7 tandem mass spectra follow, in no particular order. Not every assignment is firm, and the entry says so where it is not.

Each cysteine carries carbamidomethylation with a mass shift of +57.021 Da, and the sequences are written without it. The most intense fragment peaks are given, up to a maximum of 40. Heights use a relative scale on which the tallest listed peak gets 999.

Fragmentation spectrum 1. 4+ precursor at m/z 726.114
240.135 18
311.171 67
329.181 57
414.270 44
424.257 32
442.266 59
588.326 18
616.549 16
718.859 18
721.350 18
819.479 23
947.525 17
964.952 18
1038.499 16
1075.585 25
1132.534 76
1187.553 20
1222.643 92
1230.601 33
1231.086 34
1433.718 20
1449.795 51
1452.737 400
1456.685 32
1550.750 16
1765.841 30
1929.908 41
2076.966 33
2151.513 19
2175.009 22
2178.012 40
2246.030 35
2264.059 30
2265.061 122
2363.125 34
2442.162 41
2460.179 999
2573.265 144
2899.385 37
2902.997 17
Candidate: GLSAIPVSTFYSQPHHK[+86.0368]DFDHYIR
Certainty: long shot
Matched peaks: 2460.179: y19+ | 2573.265: y20+ | 1132.534: y17++ | 311.171: b4-H2O+ | 442.266: b5+ | 329.181: b4+ | 414.270: a5+ | 2442.162: y19-H2O+ | 2246.030: y17-H2O+ | 2363.125: y18+ | 1230.601: y19++ | 424.257: b5-H2O+ | 1765.841: y13+ | 2264.059: y17+ | 964.952: y14++ | 240.135: b3-H2O+ | 588.326: y4+ | 1038.499: y15++ | 1550.750: y11+

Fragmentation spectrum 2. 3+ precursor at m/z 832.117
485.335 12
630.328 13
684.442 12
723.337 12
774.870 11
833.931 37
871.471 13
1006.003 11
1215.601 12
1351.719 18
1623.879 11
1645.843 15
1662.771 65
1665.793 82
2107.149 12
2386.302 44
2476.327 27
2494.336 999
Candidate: KMQELLQTQDFSK[+86.0368]FQALKPK
Certainty: long shot
Matched peaks: 2494.336: precursor+ | 1645.843: b13-H2O+ | 630.328: b5+ | 871.471: b7+ | 684.442: y6+ | 1215.601: b10+ | 2107.149: y17+ | 1623.879: y13+

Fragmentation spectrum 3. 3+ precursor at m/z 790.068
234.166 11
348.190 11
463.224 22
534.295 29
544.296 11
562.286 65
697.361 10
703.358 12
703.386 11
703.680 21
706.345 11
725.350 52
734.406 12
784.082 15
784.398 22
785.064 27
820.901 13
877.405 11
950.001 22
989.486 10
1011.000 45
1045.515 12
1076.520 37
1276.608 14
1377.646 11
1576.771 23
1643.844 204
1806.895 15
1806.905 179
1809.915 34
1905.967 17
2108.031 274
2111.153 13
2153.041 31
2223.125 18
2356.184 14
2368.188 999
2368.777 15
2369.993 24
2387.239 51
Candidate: FLSDVYPDGFK[+86.0368]GHTLTLSER
Certainty: long shot
Matched peaks: 2368.188: precursor+ | 2108.031: y18+ | 1643.844: y14+ | 1806.905: y15+ | 562.286: b5+ | 725.350: b6+ | 1011.000: y17++ | 534.295: a5+ | 463.224: b4+ | 784.398: precursor-NH3+++ | 1905.967: y16+ | 1045.515: y18-H2O++ | 348.190: b3+ | 989.486: b17++

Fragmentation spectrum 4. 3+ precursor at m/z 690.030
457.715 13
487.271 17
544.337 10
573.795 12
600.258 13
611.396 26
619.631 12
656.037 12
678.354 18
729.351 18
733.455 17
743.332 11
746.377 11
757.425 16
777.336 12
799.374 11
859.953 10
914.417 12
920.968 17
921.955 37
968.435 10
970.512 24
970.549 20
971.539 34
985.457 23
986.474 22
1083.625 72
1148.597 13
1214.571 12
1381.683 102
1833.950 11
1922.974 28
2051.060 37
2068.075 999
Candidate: KVEEENQGAIDMIK[+86.0368]HLK
Certainty: long shot
Matched peaks: 1083.625: y8+ | 1922.974: y16-NH3+ | 611.396: y4+ | 970.512: y16++ | 985.457: b9+ | 970.549: y7+ | 729.351: b6+ | 920.968: y15++ | 457.715: b8++ | 914.417: b8+ | 968.435: b9-NH3+

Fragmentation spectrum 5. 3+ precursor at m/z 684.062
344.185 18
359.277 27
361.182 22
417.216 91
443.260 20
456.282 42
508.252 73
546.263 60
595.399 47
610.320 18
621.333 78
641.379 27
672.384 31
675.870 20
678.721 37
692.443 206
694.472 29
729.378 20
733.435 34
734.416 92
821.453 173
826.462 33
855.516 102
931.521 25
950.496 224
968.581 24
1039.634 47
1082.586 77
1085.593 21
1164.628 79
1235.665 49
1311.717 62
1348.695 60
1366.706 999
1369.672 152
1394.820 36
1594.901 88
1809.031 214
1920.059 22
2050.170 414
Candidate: IQK[+86.0368]EALGGQALYPHVLVK
Certainty: very likely
Elemental formula: C95H156N24O26
Matched peaks: 2050.170: precursor+ | 1809.031: y16+ | 692.443: y6+ | 855.516: y7+ | 1594.901: y15+ | 1082.586: b10+ | 1039.634: y9+ | 595.399: y5+ | 456.282: b3+ | 1394.820: y13+ | 733.435: y14++ | 826.462: b7+ | 641.379: y12++ | 968.581: y8+ | 1920.059: y17-NH3+

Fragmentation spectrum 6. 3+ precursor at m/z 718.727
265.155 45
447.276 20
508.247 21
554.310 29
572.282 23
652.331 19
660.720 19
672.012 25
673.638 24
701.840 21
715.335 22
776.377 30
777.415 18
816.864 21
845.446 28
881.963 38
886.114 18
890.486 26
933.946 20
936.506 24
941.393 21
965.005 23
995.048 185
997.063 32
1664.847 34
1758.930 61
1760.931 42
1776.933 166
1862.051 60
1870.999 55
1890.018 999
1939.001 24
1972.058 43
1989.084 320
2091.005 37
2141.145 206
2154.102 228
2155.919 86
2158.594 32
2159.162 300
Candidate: LLPHK[+86.0368]VFEGNRPTNSIVF
Certainty: toss-up
Matched peaks: 1890.018: b16+ | 1989.084: b17+ | 995.048: b17++ | 1776.933: b15+ | 1758.930: b15-H2O+ | 265.155: y2+ | 1972.058: b17-NH3+ | 554.310: b9++ | 845.446: b14++ | 936.506: b16-H2O++ | 777.415: y7+

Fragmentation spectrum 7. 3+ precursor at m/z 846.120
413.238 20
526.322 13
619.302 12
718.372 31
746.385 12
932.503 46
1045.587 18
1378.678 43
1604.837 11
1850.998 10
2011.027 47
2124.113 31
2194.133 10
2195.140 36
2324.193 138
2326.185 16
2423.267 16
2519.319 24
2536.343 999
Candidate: LVEALCAEHQINLIK[+86.0368]VDDNKK
Certainty: very likely
Elemental formula: C110H186N30O36S
Matched peaks: 2536.343: precursor+ | 2324.193: y19+ | 2011.027: y16+ | 932.503: y7+ | 1378.678: b12+ | 2195.140: y18+ | 2124.113: y17+ | 718.372: y6+ | 413.238: b4+ | 1045.587: y8+ | 2423.267: y20+ | 526.322: b5+ | 746.385: b13++ | 619.302: y5+ | 1604.837: b14+ | 1850.998: y15+

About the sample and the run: Taxonomy: Mus musculus. Peptides were produced with trypsin as the protease. Acquired on timsTOF Pro. Multiply charged fragments may be listed at their singly charged m/z, since the data were charge-deconvoluted.